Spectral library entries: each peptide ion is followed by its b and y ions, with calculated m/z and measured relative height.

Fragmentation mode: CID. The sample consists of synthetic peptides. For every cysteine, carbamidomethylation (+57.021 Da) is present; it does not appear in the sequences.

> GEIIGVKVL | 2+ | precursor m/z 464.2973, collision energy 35
515.355/1.00 <y5>
628.439/0.60 <y6>
796.493/0.47 <b8>
359.265/0.46 <y3>
300.155/0.43 <b3>
569.329/0.43 <b6>
413.239/0.42 <b4>
371.265/0.29 <y7²⁺>
231.170/0.15 <y2>
741.523/0.14 <y7>
697.424/0.13 <b7>
187.071/0.10 <b2>
398.750/0.09 <b8²⁺>
470.261/0.04 <b5>
132.102/0.02 <y1>
349.216/0.02 <b7²⁺>
458.334/0.01 <y4>

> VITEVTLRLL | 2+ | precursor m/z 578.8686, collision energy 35
513.321/1.00 <b9²⁺>
912.551/0.90 <b8>
456.779/0.64 <b8²⁺>
245.186/0.33 <y2>
944.578/0.31 <y8>
615.419/0.25 <y5>
1025.635/0.24 <b9>
542.318/0.23 <b5>
514.371/0.22 <y4>
401.287/0.18 <y3>
714.487/0.18 <y6>
472.792/0.16 <y8²⁺>
443.250/0.11 <b4>
643.366/0.10 <b6>
843.530/0.09 <y7>
529.334/0.08 <y9²⁺>
213.160/0.07 <b2>
756.450/0.06 <b7>
314.207/0.05 <b3>
357.747/0.01 <y6²⁺>

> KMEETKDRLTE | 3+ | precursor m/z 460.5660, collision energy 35
431.735/1.00 <y7²⁺>
626.298/0.57 <y10²⁺>
633.320/0.19 <y5>
518.228/0.16 <b4>
616.819/0.15 <b10²⁺>
560.778/0.12 <y9²⁺>
148.060/0.04 <y1>
381.211/0.03 <y6²⁺>
496.256/0.03 <y8²⁺>
249.108/0.02 <y2>
566.295/0.02 <b9²⁺>
619.276/0.02 <b5>
761.415/0.01 <y6>
862.398/0.01 <b7>

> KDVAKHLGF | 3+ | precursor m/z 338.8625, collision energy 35
443.743/1.00 <y8²⁺>
166.086/0.80 <y1>
425.251/0.60 <b8²⁺>
223.108/0.40 <y2>
386.229/0.40 <y7²⁺>
396.740/0.40 <b7²⁺>